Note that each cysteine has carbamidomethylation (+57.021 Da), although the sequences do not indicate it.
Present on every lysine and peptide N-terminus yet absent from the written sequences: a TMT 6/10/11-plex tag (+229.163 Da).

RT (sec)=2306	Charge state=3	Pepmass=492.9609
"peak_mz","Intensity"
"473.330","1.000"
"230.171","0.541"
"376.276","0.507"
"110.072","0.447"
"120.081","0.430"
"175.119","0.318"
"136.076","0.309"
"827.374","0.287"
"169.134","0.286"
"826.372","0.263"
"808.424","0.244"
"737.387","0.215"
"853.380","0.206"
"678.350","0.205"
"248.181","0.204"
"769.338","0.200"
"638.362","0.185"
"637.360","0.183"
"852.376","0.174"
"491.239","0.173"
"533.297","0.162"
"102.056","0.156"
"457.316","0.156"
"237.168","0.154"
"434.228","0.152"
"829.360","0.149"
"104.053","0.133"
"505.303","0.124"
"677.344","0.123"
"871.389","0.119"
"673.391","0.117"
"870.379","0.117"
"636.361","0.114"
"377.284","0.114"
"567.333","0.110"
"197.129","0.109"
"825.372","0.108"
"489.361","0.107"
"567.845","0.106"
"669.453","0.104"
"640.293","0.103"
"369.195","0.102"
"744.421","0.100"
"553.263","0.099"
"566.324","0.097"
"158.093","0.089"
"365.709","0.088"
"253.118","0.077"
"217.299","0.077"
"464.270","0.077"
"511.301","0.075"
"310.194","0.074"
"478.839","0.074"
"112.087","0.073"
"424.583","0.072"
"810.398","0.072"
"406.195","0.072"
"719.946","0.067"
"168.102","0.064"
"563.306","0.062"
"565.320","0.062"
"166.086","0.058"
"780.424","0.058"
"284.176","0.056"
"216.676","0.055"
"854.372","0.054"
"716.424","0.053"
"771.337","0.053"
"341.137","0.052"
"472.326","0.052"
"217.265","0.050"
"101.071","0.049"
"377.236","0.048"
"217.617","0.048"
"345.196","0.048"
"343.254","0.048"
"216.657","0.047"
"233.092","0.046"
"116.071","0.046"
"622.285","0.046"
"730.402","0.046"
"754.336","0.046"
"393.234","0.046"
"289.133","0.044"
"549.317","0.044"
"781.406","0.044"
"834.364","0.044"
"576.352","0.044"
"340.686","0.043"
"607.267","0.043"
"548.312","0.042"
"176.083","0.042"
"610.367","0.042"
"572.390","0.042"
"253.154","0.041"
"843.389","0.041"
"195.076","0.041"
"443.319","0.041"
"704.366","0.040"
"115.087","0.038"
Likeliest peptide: GM[+15.9949]VFGAPVPK [99%]
PTMs: oxidation on M2
Elemental formula: C63[13C]8H115N13[15N]2O16S
Calculated mass: 1475.8576 Da
Precursor error: +2.2 ppm
Backbone bonds with an ion: 6 of 9
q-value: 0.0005
Measured neutral mass: 1475.861 Da
Residues whose order the peaks leave open: G1-M2, F4-G5, P7-V8
Peak annotations: y1 +K = 376.276, y2 +P = 473.330, y2²⁺ = 237.168, y4 +PV = 669.453, b2 +GM[+15.9949] = 434.228, b3 +V = 533.297, b5 +FG = 737.387, b6 +A = 808.424, b5-CH4SO = 673.391, b6-CH4SO = 744.421, a3 = 505.303, a6 = 780.424, M immonium = 104.053, F immonium = 120.081, whole tag = 230.171

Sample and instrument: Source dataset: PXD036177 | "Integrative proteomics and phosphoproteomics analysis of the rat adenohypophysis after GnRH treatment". The sample derives from Rattus norvegicus. The sample: material: adenohypophysis; multiplexed conditions: negative control and GnRH (gonadorelin) treated. Proteins were digested with trypsin. Instrument = Q Exactive HF; fragmentation = HCD.